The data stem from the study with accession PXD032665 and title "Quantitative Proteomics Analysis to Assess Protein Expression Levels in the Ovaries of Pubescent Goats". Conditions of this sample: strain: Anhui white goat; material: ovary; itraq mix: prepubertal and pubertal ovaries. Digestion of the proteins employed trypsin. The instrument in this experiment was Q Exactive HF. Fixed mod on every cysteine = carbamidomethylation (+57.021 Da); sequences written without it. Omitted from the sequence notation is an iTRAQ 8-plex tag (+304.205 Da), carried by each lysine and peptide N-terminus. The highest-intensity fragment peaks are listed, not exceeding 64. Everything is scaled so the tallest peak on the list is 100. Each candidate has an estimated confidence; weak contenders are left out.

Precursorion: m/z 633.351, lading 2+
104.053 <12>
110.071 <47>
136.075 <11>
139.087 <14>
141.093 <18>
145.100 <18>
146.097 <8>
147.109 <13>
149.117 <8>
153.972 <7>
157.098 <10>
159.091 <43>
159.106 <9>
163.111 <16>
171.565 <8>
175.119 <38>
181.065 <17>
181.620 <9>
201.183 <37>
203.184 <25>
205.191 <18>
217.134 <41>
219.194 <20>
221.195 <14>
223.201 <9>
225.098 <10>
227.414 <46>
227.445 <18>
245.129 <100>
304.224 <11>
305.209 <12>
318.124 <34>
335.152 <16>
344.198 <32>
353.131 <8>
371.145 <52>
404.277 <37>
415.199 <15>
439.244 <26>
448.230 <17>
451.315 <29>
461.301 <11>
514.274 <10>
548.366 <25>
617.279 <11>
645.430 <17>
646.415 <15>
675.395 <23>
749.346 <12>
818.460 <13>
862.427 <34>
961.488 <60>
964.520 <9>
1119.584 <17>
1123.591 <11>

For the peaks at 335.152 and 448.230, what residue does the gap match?
The residue matching the gap of 113.078 is leucine or isoleucine (L/I), residue mass 113.084.

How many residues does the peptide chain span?
The peptide has 7 residues.

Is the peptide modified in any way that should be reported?
No, there is none to report.

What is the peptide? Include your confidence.
1) VLDWICR (95%)

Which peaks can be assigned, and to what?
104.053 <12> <unassigned>
110.071 <47> <unassigned>
136.075 <11> <unassigned>
139.087 <14> <unassigned>
141.093 <18> <unassigned>
145.100 <18> <unassigned>
146.097 <8> <unassigned>
147.109 <13> <unassigned>
149.117 <8> <unassigned>
153.972 <7> <unassigned>
157.098 <10> <unassigned>
159.091 <43> <W immonium>
159.106 <9> <unassigned>
163.111 <16> <unassigned>
171.565 <8> <unassigned>
175.119 <38> <y(1)>
181.065 <17> <unassigned>
181.620 <9> <unassigned>
201.183 <37> <unassigned>
203.184 <25> <unassigned>
205.191 <18> <unassigned>
217.134 <41> <unassigned>
219.194 <20> <unassigned>
221.195 <14> <unassigned>
223.201 <9> <unassigned>
225.098 <10> <unassigned>
227.414 <46> <unassigned>
227.445 <18> <unassigned>
245.129 <100> <unassigned>
304.224 <11> <unassigned>
305.209 <12> <unassigned>
318.124 <34> <y(2)-NH3>
335.152 <16> <y(2)>
344.198 <32> <unassigned>
353.131 <8> <unassigned>
371.145 <52> <unassigned>
404.277 <37> <b(1)>
415.199 <15> <int(LDW)>
439.244 <26> <unassigned>
448.230 <17> <y(3)>
451.315 <29> <unassigned>
461.301 <11> <unassigned>
514.274 <10> <unassigned>
548.366 <25> <unassigned>
617.279 <11> <y(4)-NH3>
645.430 <17> <unassigned>
646.415 <15> <unassigned>
675.395 <23> <unassigned>
749.346 <12> <y(5)>
818.460 <13> <b(4)>
862.427 <34> <y(6)>
961.488 <60> <unassigned>
964.520 <9> <unassigned>
1119.584 <17> <unassigned>
1123.591 <11> <unassigned>

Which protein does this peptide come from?
Phosphoenolpyruvate carboxykinase [GTP], mitochondrial (A0A8C2NX51), residues 554 to 560 (other genes whose proteins hold it: 1).

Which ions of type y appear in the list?
y1, y2, y3, y5 and y6.

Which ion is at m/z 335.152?
Peak m/z 335.152 -> y(2): the last 2 residues (CR), charge 1+.

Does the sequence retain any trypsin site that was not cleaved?
No site was missed.